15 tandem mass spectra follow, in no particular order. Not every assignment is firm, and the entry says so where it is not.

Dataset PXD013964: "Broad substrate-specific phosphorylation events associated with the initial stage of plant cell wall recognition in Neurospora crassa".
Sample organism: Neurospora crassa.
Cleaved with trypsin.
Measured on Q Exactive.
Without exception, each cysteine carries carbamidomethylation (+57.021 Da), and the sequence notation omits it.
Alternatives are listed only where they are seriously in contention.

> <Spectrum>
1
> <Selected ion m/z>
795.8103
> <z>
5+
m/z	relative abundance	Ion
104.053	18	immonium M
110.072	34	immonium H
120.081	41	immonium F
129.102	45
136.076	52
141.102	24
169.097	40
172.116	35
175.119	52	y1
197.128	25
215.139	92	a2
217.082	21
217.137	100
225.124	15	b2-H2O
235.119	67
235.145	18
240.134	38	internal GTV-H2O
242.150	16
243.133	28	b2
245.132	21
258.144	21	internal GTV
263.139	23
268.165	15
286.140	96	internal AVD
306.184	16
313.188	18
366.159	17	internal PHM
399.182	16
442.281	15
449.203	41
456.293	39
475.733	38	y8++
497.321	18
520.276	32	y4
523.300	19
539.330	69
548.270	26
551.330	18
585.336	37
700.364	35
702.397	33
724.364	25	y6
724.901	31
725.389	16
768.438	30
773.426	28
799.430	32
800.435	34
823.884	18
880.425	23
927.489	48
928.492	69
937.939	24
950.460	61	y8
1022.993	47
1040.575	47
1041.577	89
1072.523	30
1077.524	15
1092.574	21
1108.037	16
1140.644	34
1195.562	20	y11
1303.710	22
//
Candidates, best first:
- ELASEVLPHMPTAVDKPTLEHIGTVIGSTPEGFHAHR isolated at M+1, 60%

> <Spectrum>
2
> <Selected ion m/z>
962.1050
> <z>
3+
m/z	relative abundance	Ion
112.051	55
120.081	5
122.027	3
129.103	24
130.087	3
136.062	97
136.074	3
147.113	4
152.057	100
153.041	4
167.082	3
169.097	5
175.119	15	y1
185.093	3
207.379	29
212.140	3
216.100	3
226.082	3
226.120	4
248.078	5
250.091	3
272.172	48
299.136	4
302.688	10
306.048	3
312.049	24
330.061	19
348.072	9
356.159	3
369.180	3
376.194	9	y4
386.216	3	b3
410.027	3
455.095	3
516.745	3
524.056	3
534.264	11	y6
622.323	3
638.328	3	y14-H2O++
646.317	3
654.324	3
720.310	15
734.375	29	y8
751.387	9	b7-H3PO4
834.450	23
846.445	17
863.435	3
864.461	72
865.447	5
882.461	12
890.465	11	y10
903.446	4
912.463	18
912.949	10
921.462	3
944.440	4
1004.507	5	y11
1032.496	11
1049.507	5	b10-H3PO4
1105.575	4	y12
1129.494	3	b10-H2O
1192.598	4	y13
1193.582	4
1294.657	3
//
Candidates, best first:
- QTRPAS[Phospho]QPSNPSGNSTSTNGVSLSAGGSR isolated at M+2, 50%
- QTRPASQPS[Phospho]NPSGNSTSTNGVSLSAGGSR isolated at M+2, 20%
- QTRPASQPSNPSGNS[Phospho]TSTNGVSLSAGGSR isolated at M+2, 5%
- QTRPASQPSNPS[Phospho]GNSTSTNGVSLSAGGSR isolated at M+2, 5%

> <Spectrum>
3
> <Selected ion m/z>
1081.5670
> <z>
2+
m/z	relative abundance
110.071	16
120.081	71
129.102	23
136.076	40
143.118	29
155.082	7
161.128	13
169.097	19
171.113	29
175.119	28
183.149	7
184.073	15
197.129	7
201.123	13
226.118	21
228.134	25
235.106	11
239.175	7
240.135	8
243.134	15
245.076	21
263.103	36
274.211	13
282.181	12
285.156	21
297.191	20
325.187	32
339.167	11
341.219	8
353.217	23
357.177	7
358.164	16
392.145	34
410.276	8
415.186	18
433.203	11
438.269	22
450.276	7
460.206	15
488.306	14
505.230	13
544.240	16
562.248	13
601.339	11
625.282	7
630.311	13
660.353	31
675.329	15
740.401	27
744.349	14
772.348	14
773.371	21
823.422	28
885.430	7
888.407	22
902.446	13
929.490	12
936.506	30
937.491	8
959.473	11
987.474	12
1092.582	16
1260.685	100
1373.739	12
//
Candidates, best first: no confident match

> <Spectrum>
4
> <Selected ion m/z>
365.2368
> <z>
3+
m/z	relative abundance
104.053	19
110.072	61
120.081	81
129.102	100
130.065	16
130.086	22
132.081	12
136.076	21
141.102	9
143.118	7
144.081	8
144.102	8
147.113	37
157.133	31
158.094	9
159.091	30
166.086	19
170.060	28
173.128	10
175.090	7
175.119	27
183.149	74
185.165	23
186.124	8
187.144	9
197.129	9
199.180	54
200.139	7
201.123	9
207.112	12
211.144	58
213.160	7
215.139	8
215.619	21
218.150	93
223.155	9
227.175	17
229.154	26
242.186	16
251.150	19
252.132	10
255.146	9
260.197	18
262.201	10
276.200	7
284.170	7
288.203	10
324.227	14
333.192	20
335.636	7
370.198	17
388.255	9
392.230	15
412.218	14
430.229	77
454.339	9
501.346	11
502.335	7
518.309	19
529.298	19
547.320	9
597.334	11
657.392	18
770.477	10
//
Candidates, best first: not identified

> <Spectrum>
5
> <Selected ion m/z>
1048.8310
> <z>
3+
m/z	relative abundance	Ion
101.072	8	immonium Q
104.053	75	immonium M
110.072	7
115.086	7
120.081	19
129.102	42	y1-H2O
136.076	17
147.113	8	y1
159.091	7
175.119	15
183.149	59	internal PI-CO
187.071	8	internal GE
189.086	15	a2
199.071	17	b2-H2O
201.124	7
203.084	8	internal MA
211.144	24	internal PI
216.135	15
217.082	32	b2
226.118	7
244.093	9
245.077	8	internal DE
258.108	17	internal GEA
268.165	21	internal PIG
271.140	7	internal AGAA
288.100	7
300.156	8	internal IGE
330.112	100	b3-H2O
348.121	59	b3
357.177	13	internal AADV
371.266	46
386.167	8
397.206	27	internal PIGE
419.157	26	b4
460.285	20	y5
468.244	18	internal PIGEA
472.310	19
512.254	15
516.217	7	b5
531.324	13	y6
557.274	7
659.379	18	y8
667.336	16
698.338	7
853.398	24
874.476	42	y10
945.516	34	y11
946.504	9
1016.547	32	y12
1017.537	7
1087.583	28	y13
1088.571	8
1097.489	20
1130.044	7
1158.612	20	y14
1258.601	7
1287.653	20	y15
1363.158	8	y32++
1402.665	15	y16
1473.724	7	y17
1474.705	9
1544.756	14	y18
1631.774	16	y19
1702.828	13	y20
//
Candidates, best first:
- DTMAPIGEAGAAADVAASAADEAAAASQGAAGAGKK isolated at M+1, 99%
Taxon: Neurospora crassa | Order not shown by the fragments: D1-T2, I6-A16, S27-Q28, G29-A30, G32-K35

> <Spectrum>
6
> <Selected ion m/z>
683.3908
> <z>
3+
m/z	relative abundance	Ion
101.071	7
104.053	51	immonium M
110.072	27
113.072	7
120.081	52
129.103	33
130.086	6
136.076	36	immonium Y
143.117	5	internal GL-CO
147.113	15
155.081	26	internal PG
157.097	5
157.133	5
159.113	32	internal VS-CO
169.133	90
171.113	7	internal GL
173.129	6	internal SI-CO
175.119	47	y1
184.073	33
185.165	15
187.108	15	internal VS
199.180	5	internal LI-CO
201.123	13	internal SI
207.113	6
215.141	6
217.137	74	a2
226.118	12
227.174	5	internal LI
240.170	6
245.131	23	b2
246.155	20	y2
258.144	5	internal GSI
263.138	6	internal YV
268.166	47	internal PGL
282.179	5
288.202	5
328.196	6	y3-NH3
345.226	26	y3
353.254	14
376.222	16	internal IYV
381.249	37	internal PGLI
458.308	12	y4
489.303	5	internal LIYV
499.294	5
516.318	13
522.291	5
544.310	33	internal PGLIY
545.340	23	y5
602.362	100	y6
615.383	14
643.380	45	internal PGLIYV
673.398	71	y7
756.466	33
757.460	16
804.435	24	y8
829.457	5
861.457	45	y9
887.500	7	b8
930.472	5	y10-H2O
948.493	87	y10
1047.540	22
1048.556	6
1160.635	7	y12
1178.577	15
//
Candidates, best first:
- LMPGLIYVLVSGMAGSIVAR isolated at M+1, 99%
Taxon: Neurospora crassa | Order not shown by the fragments: L1-M2, P3-V8, L9-V10

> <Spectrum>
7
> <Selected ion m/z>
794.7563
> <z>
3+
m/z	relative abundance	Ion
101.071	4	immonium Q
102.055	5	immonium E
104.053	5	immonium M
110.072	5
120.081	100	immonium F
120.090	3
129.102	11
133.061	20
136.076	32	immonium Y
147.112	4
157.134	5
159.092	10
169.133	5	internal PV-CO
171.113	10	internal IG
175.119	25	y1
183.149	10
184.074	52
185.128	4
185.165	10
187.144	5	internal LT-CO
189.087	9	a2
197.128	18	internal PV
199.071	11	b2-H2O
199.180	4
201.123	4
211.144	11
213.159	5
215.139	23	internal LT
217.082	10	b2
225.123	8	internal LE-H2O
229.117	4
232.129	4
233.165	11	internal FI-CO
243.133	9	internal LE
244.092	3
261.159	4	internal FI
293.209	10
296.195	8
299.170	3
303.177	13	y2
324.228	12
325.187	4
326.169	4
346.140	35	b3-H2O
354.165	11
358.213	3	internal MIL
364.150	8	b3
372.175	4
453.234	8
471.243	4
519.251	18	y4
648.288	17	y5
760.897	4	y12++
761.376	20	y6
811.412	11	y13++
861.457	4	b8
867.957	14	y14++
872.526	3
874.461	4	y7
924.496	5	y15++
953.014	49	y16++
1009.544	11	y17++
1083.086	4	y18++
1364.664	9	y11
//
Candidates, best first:
- DTFIGLLTRPVYMILESEQR isolated at M+1, 99%
Taxon: Neurospora crassa | Order not shown by the fragments: D1-T2, P10-M13, S17-E18

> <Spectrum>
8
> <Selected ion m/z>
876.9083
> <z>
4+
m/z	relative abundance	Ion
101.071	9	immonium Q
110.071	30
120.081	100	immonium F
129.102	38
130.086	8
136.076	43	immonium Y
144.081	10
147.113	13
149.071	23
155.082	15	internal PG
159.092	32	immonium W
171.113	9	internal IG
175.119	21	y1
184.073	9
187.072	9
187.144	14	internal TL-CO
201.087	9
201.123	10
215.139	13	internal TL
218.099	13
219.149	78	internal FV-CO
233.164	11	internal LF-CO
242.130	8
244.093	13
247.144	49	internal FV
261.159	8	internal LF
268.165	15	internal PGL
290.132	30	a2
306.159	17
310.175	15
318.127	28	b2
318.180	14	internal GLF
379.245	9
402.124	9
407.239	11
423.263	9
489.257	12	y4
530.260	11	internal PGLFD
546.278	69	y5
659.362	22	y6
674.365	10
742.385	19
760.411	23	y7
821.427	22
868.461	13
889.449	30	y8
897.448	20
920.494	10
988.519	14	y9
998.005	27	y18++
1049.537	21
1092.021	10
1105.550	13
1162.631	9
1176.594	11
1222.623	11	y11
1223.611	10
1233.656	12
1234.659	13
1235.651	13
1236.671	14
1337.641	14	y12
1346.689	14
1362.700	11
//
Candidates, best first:
- WMIGGKEDEN[Deamidated]GYQPGLFDKDSFVETLGGWAR isolated at M+1, 80%

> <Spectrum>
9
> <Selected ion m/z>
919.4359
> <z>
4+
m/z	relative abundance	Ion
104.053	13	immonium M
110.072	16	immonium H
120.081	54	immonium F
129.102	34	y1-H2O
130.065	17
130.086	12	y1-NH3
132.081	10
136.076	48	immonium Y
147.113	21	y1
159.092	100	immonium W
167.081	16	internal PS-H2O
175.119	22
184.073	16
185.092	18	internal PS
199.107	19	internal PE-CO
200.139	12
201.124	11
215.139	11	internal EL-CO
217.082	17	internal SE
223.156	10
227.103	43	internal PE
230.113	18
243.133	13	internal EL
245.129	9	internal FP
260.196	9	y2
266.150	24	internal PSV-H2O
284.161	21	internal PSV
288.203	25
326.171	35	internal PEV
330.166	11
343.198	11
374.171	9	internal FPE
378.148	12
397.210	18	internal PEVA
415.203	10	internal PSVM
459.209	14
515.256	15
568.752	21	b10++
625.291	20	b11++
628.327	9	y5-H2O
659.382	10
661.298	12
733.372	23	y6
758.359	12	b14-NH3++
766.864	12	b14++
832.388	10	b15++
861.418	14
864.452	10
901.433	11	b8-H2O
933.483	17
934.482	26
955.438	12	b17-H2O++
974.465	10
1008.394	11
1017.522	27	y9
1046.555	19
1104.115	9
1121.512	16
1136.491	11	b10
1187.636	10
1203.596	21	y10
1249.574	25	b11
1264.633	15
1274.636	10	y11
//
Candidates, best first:
- KGYGHVNYGCIPSVMYTFPEVAWVGQSEQELK isolated at M+1, 90%
Taxon: Neurospora crassa | Order not shown by the fragments: K1-C10, P12-V14, Y16-V21, V24-Q26, S27-E30

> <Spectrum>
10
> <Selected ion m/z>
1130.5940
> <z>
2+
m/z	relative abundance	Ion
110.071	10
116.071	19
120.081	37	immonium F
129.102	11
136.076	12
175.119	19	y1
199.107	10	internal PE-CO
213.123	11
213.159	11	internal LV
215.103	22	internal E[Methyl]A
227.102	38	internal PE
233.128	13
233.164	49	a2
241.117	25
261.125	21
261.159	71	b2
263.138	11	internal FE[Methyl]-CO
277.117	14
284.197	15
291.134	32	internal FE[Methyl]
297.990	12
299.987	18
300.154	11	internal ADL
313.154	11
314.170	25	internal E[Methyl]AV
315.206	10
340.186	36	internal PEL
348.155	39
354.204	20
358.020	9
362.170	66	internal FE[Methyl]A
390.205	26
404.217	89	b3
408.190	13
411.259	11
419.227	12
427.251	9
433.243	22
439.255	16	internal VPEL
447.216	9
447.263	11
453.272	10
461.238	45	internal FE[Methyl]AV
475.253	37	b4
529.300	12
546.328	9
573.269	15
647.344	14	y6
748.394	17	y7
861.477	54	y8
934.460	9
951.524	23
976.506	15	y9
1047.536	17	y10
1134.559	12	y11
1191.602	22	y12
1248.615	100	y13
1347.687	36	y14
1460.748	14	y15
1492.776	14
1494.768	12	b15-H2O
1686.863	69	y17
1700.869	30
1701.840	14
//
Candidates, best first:
- IFE[Methyl]AVPELVGGSADLTGSNLTR, 85%
Taxon: Neurospora crassa | Order not shown by the fragments: I1-F2, P6-E7, G17-T21

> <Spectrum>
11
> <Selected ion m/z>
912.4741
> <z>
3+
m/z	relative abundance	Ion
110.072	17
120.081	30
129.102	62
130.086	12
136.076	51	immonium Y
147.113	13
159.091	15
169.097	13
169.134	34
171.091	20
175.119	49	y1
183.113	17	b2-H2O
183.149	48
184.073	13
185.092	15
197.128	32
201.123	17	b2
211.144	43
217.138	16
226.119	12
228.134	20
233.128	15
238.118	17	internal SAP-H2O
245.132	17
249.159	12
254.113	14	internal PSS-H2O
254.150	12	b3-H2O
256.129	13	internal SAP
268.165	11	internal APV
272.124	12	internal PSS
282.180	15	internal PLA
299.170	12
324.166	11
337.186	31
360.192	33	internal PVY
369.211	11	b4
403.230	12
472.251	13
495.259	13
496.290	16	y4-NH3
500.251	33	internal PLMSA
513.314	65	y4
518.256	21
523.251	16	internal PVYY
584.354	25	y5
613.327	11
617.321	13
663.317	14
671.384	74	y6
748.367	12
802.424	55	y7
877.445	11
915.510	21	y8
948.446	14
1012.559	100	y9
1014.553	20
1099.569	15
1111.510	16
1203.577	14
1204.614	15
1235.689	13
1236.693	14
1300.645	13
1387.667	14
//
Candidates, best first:
- LSAPVYYPSSPLASGGSSPLMSAPIQR isolated at M+2, 90%
Taxon: Neurospora crassa | Order not shown by the fragments: L1-S2, A3-P4, V5-S18, P24-Q26

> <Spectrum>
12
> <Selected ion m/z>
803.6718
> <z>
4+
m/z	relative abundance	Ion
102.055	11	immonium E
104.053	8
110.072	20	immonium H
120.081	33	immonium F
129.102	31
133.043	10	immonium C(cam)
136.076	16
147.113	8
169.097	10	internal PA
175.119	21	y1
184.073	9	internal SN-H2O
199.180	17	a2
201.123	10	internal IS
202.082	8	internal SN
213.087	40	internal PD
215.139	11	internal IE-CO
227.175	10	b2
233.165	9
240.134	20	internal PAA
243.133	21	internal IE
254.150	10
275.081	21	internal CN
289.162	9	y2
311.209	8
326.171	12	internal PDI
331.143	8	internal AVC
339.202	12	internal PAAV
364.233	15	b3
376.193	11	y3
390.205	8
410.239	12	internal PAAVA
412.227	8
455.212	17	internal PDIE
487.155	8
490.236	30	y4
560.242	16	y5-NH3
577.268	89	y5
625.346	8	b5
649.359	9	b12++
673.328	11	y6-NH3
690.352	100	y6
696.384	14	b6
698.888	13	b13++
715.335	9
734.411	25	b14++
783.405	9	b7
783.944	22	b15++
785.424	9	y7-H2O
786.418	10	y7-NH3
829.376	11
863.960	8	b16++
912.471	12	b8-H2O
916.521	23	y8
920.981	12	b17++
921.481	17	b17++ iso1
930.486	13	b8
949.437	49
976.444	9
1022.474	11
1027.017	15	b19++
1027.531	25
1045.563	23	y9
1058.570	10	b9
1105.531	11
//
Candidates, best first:
- ILHNFASFKPAAVAVCNPDIELLISNSNR isolated at M+1, 95%
Taxon: Neurospora crassa | Order not shown by the fragments: N4-F5, P10-A12, P18-D19

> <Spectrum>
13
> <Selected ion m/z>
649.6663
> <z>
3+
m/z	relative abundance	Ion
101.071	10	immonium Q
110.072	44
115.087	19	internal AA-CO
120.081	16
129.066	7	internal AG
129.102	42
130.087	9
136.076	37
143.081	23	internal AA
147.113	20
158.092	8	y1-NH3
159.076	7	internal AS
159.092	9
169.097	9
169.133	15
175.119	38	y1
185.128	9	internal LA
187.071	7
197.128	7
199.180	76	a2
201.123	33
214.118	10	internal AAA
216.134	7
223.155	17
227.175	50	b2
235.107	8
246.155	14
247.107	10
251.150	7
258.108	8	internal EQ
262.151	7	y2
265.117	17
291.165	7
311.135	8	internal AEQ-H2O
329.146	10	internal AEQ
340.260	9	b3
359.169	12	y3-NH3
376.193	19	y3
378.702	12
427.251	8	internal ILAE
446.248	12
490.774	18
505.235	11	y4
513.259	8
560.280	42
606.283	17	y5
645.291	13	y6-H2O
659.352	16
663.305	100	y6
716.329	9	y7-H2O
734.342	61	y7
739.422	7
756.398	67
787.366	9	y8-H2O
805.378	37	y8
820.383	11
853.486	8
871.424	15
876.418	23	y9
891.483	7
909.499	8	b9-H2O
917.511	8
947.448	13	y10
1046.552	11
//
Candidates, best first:
- LILAEQASTAAAAAGTENSR isolated at M+2, 70%
- LILAEQ[Deamidated]ASTAAAAAGTENSR isolated at M+1, 20%
Taxon: Neurospora crassa

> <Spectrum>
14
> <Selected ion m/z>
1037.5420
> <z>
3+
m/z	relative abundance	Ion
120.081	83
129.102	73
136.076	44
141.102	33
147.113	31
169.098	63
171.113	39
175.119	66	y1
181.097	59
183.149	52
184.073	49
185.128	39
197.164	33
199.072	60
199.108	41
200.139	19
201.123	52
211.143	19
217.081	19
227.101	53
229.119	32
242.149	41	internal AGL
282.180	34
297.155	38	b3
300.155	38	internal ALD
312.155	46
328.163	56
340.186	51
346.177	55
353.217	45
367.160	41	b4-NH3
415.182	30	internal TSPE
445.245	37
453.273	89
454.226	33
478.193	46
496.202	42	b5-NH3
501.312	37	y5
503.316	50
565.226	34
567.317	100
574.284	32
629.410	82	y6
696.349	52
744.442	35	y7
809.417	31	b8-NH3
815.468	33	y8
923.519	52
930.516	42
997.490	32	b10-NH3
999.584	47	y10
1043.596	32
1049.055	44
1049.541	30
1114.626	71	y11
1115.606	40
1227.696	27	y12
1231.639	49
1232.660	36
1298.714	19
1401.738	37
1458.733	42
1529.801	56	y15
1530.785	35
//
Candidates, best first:
- QPASESLLTSPEAGLVACALDALADKGAVVR isolated at M+1, 85%
Taxon: Neurospora crassa | Order not shown by the fragments: Q1-A3, S4-V16, A17-A19, A22-L23, G27-V30

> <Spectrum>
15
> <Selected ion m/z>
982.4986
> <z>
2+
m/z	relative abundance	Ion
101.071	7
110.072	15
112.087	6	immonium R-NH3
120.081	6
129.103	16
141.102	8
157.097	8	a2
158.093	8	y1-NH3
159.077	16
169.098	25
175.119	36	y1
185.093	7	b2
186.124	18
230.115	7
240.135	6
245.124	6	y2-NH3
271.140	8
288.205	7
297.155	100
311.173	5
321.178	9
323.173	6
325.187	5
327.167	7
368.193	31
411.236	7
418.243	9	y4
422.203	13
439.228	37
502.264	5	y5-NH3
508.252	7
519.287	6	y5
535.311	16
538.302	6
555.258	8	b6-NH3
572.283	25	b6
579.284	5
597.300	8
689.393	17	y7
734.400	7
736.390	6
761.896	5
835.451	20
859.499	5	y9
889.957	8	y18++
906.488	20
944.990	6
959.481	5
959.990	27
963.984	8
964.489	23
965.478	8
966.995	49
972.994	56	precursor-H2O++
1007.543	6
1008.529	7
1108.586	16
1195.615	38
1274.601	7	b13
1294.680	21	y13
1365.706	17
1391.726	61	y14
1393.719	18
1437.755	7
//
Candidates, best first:
- SPGSSRPGYNTAVGLTGVSR isolated at M+1, 90%
Taxon: Neurospora crassa | Order not shown by the fragments: S1-P2, G3-R6, G8-T11, A12-V13, G14-L15, G17-S19